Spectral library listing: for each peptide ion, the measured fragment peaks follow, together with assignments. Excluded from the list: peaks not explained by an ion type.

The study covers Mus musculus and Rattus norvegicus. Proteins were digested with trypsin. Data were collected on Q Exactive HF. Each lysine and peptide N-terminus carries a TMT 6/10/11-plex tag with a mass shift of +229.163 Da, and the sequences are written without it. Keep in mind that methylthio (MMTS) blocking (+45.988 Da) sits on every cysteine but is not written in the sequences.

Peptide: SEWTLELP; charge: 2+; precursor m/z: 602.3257
(116.0701,742) y1
(159.0909,26) immonium W
(187.1429,40) int. TL-CO
(197.1271,10) int. TL-H2O
(215.1376,62) int. TL
(229.1534,114) y2
(230.1686,283) tag ion
(243.1326,105) int. LE
(289.2053,65) a1
(317.2000,176) b1
(418.2469,227) a2
(428.2309,19) b2-H2O
(446.2419,493) b2
(604.3258,168) a3
(632.3203,310) b3
(705.3715,96) a4
(715.3576,266) b4-H2O
(733.3676,564) b4
(818.4604,51) a5
(828.4437,85) b5-H2O
(846.4506,400) b5
(947.4994,159) a6
(975.4926,999) b6
(1088.5770,118) b7
Posterior probability: 99%

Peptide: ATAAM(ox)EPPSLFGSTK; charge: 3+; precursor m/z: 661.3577
(120.0803,247) immonium F
(157.0962,127) int. PS-CO
(167.0806,111) int. PS-H2O
(167.1169,25) int. PP-CO
(185.0912,84) int. PS
(195.1120,61) int. PP
(230.1688,716) tag ion
(259.0734,24) int. M(ox)E-H2O
(264.1327,243) int. PPS-H2O
(273.2109,86) a1
(277.0840,74) int. M(ox)E
(282.1430,165) int. PPS
(301.2054,184) b1
(374.2577,70) a2
(376.2733,315) y1
(395.2263,68) int. PPSL
(402.2520,263) b2
(445.2950,138) a3
(455.2793,51) b3-H2O
(473.2892,533) b3
(477.3214,185) y2
(516.3323,121) a4
(533.3069,26) y8++
(544.3260,898) b4
(564.3527,176) y3
(572.8287,54) y9-H2O++
(581.8340,528) y9++
(603.3655,41) y4-H2O
(621.3734,710) y4
(627.3621,265) b5-CH4SO
(691.3590,288) b5
(750.4301,30) y5-H2O
(756.4050,371) b6-CH4SO
(768.4408,609) y5
(792.4075,141) a6
(820.4028,999) b6
(881.5253,113) y6
(968.5577,68) y7
(1065.6125,151) y8
(1083.5323,50) b9-H2O
(1101.5416,25) b9
(1162.6560,27) y9
Posterior probability: 99%

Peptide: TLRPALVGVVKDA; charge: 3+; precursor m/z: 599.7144
(112.0863,161) immonium R-NH3
(230.1687,999) tag ion
(256.1642,49) int. VGV
(282.1794,86) int. PAL
(300.7029,78) b3++
(303.2204,181) a1
(331.2156,421) b1
(340.7161,59) b4-NH3++
(381.2456,45) int. PALV
(416.3040,50) a2
(441.2897,160) b6++
(444.2993,277) b2
(490.8225,68) b7++
(519.3332,201) b8++
(562.3364,162) y3
(568.8677,64) b9++
(583.3730,772) b3-NH3
(593.7104,79) parent-H2O+++
(618.3996,70) b10++
(661.4035,194) y4
(680.4249,62) b4-NH3
(751.4637,406) b5-NH3
(817.4930,461) y6
(864.5428,243) b6-NH3
(1037.6595,66) b8
(1108.7356,84) a9
(1136.7251,59) b9
Posterior probability: 99%

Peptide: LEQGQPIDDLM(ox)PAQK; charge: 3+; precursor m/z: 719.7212
(141.1013,37) int. PA-CO
(169.0960,46) int. PA
(183.1482,213) int. PI-CO
(211.1425,37) int. PI
(230.1687,999) tag ion
(315.2572,81) a1
(326.1690,104) int. PID
(336.7135,87) y4++
(343.2523,130) b1
(376.2730,410) y1
(410.2328,33) y5++
(441.1955,311) int. PIDD
(444.2998,29) a2
(472.2947,170) b2
(487.3028,46) y2-NH3
(504.3313,202) y2
(575.3691,148) y3
(600.3502,142) b3
(629.3760,26) a4
(657.3738,102) b4
(672.4199,717) y4
(698.3892,136) parent-CH4SO+++
(755.4559,86) y5-CH4SO
(757.4332,148) a5
(785.4305,596) b5
(819.4546,36) y5
(995.5659,36) b7
(1110.5941,30) b8
(1225.6219,136) b9
Posterior probability: 99%